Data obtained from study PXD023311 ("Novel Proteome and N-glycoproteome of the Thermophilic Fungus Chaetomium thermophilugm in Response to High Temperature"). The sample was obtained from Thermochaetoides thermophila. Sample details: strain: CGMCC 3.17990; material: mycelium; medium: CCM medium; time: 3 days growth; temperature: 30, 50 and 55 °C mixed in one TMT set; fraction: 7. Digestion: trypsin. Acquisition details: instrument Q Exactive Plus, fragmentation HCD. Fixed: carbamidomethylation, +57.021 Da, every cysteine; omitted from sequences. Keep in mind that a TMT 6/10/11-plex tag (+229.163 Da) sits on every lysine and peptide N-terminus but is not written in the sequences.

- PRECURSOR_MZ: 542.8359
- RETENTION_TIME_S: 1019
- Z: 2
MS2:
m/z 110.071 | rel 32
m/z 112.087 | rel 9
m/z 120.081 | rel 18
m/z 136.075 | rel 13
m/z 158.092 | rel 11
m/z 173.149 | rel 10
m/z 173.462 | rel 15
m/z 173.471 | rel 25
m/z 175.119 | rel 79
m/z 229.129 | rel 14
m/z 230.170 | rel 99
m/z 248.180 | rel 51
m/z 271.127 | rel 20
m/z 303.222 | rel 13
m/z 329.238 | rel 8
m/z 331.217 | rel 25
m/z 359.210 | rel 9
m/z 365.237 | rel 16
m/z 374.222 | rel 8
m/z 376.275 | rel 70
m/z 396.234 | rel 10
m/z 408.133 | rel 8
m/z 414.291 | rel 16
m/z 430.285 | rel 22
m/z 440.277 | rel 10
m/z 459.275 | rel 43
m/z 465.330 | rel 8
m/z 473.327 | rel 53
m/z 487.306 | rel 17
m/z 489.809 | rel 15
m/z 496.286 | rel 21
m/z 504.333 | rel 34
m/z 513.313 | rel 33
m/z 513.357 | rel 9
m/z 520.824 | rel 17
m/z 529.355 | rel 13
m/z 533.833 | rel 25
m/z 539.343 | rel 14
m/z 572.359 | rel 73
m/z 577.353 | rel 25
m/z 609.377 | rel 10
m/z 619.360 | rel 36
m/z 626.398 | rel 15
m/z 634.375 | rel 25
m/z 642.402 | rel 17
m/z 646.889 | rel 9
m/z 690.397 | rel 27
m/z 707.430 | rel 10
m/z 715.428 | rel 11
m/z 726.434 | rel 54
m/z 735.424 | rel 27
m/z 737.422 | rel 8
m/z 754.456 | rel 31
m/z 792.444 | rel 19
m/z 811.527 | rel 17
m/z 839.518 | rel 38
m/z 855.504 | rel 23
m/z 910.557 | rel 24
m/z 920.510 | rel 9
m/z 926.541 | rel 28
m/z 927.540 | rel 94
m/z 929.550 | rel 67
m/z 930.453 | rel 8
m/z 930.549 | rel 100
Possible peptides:
- TQLPGLAR	0.99
Share of listed intensity explained: 36%
Cleavages seen: 6 of 7
From protein: Putative ADP-ribosylation factor (CTHT_0022370, G0S432)
Protein positions: 408-415
Species: Chaetomium thermophilum
Measured neutral mass: 1083.657 Da
Peak labels:
- 230.170: whole tag
- 175.119: y1
- 572.359: b3
- 726.434: b5
- 459.275: b2
- 839.518: b6
- 513.313: y5
- 754.456: y7
- 331.217: b1
- 533.833: precursor-H2O++
- 910.557: b7
- 496.286: y5-NH3
- 811.527: a6
- 626.398: y6
- 229.129: y2-NH3
- 303.222: a1
- 158.092: y1-NH3
- 112.087: imm R-NH3